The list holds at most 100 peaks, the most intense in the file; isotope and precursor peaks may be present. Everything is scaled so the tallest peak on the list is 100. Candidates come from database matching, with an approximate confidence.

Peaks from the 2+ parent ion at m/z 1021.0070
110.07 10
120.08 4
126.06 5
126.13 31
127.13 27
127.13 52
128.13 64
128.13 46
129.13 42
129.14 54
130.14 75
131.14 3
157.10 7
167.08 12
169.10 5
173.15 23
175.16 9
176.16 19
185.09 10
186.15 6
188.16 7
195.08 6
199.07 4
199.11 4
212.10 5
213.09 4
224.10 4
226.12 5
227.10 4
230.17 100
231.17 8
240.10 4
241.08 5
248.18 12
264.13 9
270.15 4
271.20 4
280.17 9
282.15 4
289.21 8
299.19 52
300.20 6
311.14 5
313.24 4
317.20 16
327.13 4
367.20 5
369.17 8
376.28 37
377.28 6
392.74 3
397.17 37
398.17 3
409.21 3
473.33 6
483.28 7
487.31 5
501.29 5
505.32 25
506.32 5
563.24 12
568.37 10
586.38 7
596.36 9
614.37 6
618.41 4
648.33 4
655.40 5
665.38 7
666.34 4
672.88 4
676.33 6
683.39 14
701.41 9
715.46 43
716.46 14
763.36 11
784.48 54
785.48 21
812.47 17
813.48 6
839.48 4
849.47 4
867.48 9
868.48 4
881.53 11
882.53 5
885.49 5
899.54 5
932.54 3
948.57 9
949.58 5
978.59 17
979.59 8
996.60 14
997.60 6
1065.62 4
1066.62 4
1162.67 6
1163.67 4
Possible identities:
  [TMT6plex]-S[Phospho]PSLSPS[Phospho]PPSPIEK[TMT6plex]	45%
  [TMT6plex]-SPSLS[Phospho]PS[Phospho]PPSPIEK[TMT6plex]	45%
Protein match: Microtubule-associated protein 1B (Map1b, P14873) | Position in protein: 1251-1264 | Taxon: Mus musculus
Identified fragments (first sequence): reporter 126.13, reporter 127.13, reporter 127.13, reporter 128.13, reporter 128.13, reporter 129.13, reporter 129.14, reporter 130.14, reporter 131.14, cleaved tag 230.17, cleaved tag M+1 231.17, int. PPS-H2O 264.13, int. PPS 282.15, a1 369.17, y1 376.28, y1 M+1 377.28, b1 397.17, b1 M+1 398.17, b3-H3PO4 483.28, y2-H2O 487.31, y2 505.32, y2 M+1 506.32, b3-H2O 563.24, b4-H3PO4 596.36, y3 618.41, b4-H2O 676.33, b5-H3PO4 683.39, y4 715.46, y4 M+1 716.46, b5-H2O 763.36, y5-H2O 784.48, y5-H2O M+1 785.48, y6-H2O 881.53, y6-H2O M+1 882.53, y6 899.54, y7-H2O 978.59, y7-H2O M+1 979.59, y7 996.60, y7 M+1 997.60, y8-H3PO4 1065.62, y8-H3PO4 M+1 1066.62, y9-H3PO4 1162.67, y9-H3PO4 M+1 1163.67

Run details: Taxon: Mus musculus. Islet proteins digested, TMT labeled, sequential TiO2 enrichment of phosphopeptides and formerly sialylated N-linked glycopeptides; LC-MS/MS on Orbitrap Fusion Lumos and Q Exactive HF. Experimental condition: strain: C57BL/6J; material: pancreatic islets.